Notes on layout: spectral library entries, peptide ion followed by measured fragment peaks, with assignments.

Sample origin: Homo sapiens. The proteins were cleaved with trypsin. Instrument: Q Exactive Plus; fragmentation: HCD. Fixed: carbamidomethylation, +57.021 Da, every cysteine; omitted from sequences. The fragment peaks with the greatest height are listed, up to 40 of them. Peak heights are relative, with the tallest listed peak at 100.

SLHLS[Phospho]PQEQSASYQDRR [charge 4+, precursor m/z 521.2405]
(101.071,29) <immonium Q>
(102.055,22) <immonium E>
(110.072,76) <immonium H>
(112.087,27) <immonium R-NH3>
(115.087,18)
(120.081,24)
(129.066,25)
(129.103,32)
(131.081,25) <internal-SA-CO>
(136.076,48) <immonium Y>
(159.076,19) <internal-SA>
(166.114,31) <y2^2>
(167.081,25)
(173.128,93) <a2>
(175.119,95) <y1>
(195.076,15)
(223.107,24)
(240.096,21)
(251.150,46) <internal-LH>
(286.171,17)
(290.162,37)
(295.176,100)
(299.060,19)
(301.058,25)
(302.162,31)
(309.175,27) <b6-H3PO4^2>
(314.193,14) <y2-NH3>
(317.687,48)
(320.171,52) <b3-H2O>
(331.220,38) <y2>
(338.181,33) <b3>
(389.228,22)
(412.703,24) <y6^2>
(448.220,17) <y7^2>
(491.740,46) <y8^2>
(547.255,39) <y9-NH3^2>
(555.767,17) <y9^2>
(557.274,14) <y4-NH3>
(620.285,17) <y10^2>
(807.372,20) <y6-NH3>
Est. probability: 0.98